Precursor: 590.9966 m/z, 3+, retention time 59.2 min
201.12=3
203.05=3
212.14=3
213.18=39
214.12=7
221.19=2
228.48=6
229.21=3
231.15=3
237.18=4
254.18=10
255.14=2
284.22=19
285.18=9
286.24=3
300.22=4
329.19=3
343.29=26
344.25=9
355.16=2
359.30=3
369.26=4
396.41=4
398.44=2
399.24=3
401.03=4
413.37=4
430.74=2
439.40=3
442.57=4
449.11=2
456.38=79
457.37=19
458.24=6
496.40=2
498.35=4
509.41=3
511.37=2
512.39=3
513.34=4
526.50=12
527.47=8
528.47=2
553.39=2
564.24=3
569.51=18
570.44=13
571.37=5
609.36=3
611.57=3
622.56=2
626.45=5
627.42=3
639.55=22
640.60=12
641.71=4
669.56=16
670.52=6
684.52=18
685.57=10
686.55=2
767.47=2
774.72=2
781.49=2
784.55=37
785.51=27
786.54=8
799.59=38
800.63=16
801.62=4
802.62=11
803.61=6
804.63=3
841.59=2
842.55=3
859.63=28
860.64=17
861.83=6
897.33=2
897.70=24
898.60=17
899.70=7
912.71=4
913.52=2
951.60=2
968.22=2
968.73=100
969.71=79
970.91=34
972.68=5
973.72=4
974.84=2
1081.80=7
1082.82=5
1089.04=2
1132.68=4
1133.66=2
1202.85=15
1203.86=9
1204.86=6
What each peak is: 359.30 -> y3; 456.38 -> y4; 569.51 -> y5; 684.52 -> y6; 799.59 -> y7; 912.71 -> y8; 1132.68 -> y10; 413.37 -> b4; 526.50 -> b5; 639.55 -> b6; 802.62 -> b7; 859.63 -> b8; 972.68 -> b9; 1202.85 -> b11; 439.40 -> y4-17; 396.41 -> b4-17; 509.41 -> b5-17; 622.56 -> b6-17; 841.59 -> b8-18; 457.37 -> y4 M+1; 640.60 -> b6 M+1; 685.57 -> y6 M+1; 800.63 -> y7 M+1; 803.61 -> b7 M+1; 860.64 -> b8 M+1; 913.52 -> y8 M+1; 973.72 -> b9 M+1; 1133.66 -> y10 M+1; 1203.86 -> b11 M+1
Proposed peptides: {"KGVQLLYGLDDLPRPS": 0.99}
Calculated monoisotopic mass: 1769.9676 Da
Mass error: +0.2 ppm
Intensity explained: 36%
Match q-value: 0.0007
Precursor neutral mass: 1769.968 Da
Specificity: one end was not made by the enzyme
Order not shown by the fragments: K1-Q4, R14-S16

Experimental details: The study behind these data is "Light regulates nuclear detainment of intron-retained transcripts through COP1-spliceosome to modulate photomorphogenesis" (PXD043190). The sample was prepared from Arabidopsis thaliana. Sample conditions: genotype: DCS4 overexpression (Flag tag); treatment: immunoprecipitation bait DCS4 (Flag tag). Cleavage enzyme: trypsin. MS instrument: Orbitrap Fusion | fragmentation: HCD. Fragments were measured at unit resolution, so match them within 0.5 m/z.